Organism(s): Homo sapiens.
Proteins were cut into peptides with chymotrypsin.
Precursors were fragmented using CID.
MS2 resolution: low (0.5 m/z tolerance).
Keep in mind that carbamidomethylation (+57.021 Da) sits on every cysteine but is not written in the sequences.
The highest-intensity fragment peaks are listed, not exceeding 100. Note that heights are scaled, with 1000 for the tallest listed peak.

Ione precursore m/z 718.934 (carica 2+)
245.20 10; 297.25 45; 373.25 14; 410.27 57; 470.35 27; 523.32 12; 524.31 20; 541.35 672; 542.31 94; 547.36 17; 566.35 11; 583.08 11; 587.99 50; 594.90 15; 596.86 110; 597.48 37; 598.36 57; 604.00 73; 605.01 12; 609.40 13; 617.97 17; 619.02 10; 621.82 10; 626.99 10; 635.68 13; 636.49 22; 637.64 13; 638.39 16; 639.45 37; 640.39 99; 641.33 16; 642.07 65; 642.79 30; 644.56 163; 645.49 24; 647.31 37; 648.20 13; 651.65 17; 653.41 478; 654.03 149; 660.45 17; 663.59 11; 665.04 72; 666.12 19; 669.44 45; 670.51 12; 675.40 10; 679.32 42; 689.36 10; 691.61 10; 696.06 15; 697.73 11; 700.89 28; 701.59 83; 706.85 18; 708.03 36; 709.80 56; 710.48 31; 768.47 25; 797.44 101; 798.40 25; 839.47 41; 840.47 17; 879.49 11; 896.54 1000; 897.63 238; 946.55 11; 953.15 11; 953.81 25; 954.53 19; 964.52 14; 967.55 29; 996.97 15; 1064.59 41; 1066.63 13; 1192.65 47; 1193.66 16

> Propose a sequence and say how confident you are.
* RLTVGAAQVPAQLL [99%]

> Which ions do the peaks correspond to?
541.35,y5
640.39,y6
768.47,y7
839.47,y8
967.55,y10
470.35,b4
598.36,b6
669.44,b7
797.44,b8
896.54,b9
1064.59,b11
1192.65,b12
596.86,b12++
653.41,b13++
644.56,b13-H2O++
542.31,y5 isotope
641.33,y6 isotope
670.51,b7 isotope
798.40,b8 isotope
840.47,y8 isotope
897.63,b9 isotope
1193.66,b12 isotope